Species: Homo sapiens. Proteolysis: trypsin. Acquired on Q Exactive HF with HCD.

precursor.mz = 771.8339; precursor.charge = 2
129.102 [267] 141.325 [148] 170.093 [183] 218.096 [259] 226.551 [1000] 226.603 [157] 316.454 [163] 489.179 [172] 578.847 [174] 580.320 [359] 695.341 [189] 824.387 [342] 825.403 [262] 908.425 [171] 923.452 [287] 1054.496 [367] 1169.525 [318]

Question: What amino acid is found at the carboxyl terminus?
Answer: K, that is, lysine.

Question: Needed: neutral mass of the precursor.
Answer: Mass (neutral) 1541.653 Da, computed as (m/z − 1.00728) × 2.

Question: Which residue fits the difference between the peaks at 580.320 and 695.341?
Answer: The spacing comes out at 115.021. That corresponds to aspartate (D), residue mass 115.027.

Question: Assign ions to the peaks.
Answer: y4 = 580.320, y5 +D = 695.341, y6 +E = 824.387, y7 +V = 923.452, y8 +M = 1054.496, y9 +D = 1169.525, b4 = 489.179, y1-H2O = 129.102, a2 = 218.096

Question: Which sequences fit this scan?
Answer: NMQDMVEDYRNK (prob. 99%)